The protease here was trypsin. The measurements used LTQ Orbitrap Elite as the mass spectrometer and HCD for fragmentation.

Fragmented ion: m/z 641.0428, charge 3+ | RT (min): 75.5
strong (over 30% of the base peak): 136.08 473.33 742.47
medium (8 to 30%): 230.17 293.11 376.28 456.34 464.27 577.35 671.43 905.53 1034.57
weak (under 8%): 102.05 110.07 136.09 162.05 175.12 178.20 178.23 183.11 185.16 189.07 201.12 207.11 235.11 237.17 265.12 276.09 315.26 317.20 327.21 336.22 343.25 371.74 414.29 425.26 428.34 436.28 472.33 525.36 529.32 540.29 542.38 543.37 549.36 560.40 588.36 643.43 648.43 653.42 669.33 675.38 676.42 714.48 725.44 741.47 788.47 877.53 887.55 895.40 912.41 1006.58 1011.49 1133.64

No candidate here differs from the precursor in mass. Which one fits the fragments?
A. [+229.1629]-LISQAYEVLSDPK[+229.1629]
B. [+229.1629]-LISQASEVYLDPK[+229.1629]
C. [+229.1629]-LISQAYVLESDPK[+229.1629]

Candidate A, [+229.1629]-LISQAYEVLSDPK[+229.1629]. A count of matched b and y ions gives 15 for A, 9 for B and 11 for C.

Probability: 99%
Annotated peaks: 473.33 y2; 742.47 b5; 136.08 Imm-Y; 671.43 b4; 1034.57 b7; 230.17 tag ion; 376.28 y1; 905.53 b6; 456.34 b2; 293.11 int. YE; 343.25 b1; 675.38 y4; 543.37 b3; 237.17 y2^2; 714.48 a5; 1006.58 a7; 653.42 b4-H2O; 643.43 a4; 525.36 b3-H2O; 588.36 y3; 201.12 int. IS; 1133.64 b8; 877.53 a6; 788.47 y5; 207.11 int. AY-CO; 235.11 int. AY; 183.11 int. IS-H2O; 102.05 Imm-E; 315.26 a1; 265.12 int. YE-CO; 725.44 b5-NH3; 887.55 y6; 428.34 a2